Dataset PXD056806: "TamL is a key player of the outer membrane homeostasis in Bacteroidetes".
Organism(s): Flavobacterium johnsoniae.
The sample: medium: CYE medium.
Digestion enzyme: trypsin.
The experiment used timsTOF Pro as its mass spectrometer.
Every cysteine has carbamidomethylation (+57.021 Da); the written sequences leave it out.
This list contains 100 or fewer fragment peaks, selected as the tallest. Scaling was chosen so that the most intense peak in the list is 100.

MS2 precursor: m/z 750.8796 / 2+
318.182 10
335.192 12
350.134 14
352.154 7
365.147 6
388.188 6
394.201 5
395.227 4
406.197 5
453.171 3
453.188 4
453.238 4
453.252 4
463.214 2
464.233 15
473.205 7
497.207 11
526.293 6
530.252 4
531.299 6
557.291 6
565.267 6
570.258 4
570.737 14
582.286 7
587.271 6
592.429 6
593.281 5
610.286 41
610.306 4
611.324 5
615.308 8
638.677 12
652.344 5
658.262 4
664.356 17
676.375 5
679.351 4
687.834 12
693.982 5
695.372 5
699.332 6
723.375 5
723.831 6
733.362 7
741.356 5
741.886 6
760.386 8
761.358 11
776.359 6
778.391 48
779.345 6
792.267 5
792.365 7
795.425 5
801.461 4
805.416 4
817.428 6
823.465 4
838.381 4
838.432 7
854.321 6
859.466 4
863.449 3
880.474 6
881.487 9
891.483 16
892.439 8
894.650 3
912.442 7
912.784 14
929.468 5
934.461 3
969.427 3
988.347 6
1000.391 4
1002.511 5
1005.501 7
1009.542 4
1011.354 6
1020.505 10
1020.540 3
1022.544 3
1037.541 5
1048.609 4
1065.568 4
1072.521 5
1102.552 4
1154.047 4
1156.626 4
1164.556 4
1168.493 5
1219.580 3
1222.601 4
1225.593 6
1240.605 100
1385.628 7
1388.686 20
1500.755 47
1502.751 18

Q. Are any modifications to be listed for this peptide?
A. Nope.

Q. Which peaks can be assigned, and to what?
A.
mz,ion
335.192,y3 +TSK
464.233,y4 +E
664.356,y6 +SI
778.391,y7 +N
891.483,y8 +I
1020.505,y9 +E
1240.605,y11 +GY
318.182,b3 +LFG
610.286,b5 +YE
723.375,b6 +I
1037.541,b9 +NSI
760.386,y7-H2O
761.358,y7-NH3
1002.511,y9-H2O
1222.601,y11-H2O
695.372,a6
741.886,prec-H2O(2+)
1500.755,prec
350.134,internal GYE
388.188,internal YEI-H2O
406.197,internal YEI

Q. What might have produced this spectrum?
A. {"LFGYEINSIETSK": 0.99}

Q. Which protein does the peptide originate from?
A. Transcriptional regulator GlxA family, contains an amidase domain and an AraC-type DNA-binding HTH domain (SAMN05444388_101207, A0A1M5G1D5), residues 55 to 67.